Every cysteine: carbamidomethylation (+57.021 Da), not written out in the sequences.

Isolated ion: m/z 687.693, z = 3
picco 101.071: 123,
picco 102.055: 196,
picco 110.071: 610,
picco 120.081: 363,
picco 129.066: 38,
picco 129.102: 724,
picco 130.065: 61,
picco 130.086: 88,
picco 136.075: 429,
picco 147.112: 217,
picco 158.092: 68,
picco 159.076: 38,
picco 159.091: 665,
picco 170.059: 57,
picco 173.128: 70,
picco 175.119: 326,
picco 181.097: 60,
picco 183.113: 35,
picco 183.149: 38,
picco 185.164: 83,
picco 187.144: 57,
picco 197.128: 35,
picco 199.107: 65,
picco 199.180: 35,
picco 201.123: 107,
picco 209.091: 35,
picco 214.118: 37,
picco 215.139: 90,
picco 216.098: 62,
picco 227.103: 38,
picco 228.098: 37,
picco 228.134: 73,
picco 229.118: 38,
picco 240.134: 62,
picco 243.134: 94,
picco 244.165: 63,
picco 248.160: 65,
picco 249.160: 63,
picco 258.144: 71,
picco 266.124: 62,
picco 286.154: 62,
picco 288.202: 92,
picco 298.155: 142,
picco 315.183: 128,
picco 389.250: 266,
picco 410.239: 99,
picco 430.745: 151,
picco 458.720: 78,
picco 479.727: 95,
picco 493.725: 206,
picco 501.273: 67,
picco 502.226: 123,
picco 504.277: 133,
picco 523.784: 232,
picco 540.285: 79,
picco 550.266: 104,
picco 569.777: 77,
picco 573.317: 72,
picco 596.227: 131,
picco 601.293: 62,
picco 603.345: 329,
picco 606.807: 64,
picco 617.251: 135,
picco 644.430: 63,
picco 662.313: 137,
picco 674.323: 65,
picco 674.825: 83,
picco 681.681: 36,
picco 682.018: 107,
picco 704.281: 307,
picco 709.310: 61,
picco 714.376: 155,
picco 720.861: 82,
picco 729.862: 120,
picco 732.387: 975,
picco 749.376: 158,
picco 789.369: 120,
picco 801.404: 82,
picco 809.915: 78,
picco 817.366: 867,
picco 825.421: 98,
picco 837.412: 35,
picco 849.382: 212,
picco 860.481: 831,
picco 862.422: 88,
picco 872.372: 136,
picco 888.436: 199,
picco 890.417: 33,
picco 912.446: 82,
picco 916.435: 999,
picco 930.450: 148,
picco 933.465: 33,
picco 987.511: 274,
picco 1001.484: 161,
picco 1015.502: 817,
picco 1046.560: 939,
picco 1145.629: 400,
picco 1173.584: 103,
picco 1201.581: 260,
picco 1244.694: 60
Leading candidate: RTEDDSLVVWKEVDLTR
Match probability: 0.99
Elemental formula: C89H145N25O31 | Intensity explained: 63% | Backbone bonds with an ion: 12 of 16 | Species: Homo sapiens | Order not fixed by the main ion series: R1-D4, L15-T16
Ions assigned: y1 175.119; y3 389.250; y4 504.277; y5 603.345; y6 732.387; y7 860.481; y7 2+ 430.745; y8 1046.560; y8 2+ 523.784; y9 1145.629; y9 2+ 573.317; y10 1244.694; b4 502.226; b5 617.251; b6 704.281; b7 817.366; b8 916.435; b8 2+ 458.720; b9 1015.502; b10 1201.581; b10 2+ 601.293; b12 2+ 729.862; y1-NH3 158.092; y6-H2O 714.376; b12-H2O 2+ 720.861; a7 789.369; a8 888.436; a9 987.511; a10 1173.584; prec-H2O 3+ 681.681; prec-NH3 3+ 682.018; int(SL-CO) 173.128; int(SL-H2O) 183.113; int(LT-CO) 187.144; int(LT-H2O) 197.128; int(SL) 201.123; int(LT) 215.139; int(EV) 229.118; int(KE-H2O) 240.134; int(KE) 258.144; int(VW) 286.154; int(WK) 315.183; Imm-E 102.055; Imm-W 159.091

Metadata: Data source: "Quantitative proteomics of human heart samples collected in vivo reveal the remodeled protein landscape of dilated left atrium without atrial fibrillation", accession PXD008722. Sample organism: Homo sapiens. Sample conditions: material: right atrium biopsy; clinical group: mitral valve regurgitation; fraction: 11. Digestion of the proteins employed trypsin. Data were collected with HCD fragmentation on Q Exactive.